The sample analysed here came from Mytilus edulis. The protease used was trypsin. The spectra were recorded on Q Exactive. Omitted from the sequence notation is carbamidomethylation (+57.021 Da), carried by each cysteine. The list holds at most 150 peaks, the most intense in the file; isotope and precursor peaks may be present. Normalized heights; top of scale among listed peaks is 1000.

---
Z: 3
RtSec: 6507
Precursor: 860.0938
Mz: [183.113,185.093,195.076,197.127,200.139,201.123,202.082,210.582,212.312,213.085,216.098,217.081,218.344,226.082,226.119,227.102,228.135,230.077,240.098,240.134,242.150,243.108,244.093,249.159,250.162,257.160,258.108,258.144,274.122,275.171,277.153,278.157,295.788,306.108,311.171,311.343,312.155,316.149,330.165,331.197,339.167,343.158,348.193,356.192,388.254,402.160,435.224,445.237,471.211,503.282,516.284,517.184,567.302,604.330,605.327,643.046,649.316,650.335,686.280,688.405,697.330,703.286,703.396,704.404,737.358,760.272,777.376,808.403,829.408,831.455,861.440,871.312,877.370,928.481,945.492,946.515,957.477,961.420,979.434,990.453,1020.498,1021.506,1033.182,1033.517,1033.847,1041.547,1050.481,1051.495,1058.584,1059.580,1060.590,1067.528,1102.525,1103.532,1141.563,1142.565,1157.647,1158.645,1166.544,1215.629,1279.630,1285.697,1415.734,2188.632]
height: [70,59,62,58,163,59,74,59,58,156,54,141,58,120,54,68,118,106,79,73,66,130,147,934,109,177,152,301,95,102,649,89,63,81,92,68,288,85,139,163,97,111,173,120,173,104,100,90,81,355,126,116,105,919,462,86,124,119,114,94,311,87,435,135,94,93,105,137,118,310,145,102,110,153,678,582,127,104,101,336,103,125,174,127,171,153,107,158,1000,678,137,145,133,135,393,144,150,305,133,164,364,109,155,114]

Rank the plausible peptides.
YLASVDTDNANEQVLNQVTDLQK
Conf.: high, 99%

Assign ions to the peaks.
y2 275.17
y3 388.25
y4 503.28
y5 604.33
y6 703.40
y7 831.46
y8 945.49
y9 1058.58
y10 1157.65
y11 1285.70
b2 277.15
b3 348.19
b4 435.22
b6 649.32
b9 979.43
b10 1050.48
y2-H2O 257.16
y2-NH3 258.14
y8-NH3 928.48
y9-NH3 1041.55
b5-H2O 516.28
b9-H2O 961.42
a2 249.16
internal-VT-H2O 183.11
internal-QV-CO 200.14
internal-VT 201.12
internal-DN-CO 202.08
internal-NE-CO 216.10
internal-DT 217.08
internal-NE-H2O 226.08
internal-QV 228.14
internal-DN 230.08
internal-EQ-H2O 240.10
internal-LQ 242.15
internal-NQ 243.11
internal-NE 244.09
internal-EQ 258.11
internal-TDL-H2O 312.16
internal-VDT 316.15
internal-TDL 330.17
internal-LNQ 356.19
internal-TDNA 402.16
a2 M+1 250.16
b2 M+1 278.16
y6 M+1 704.40
y9 M+1 1059.58
y9 M+2 1060.59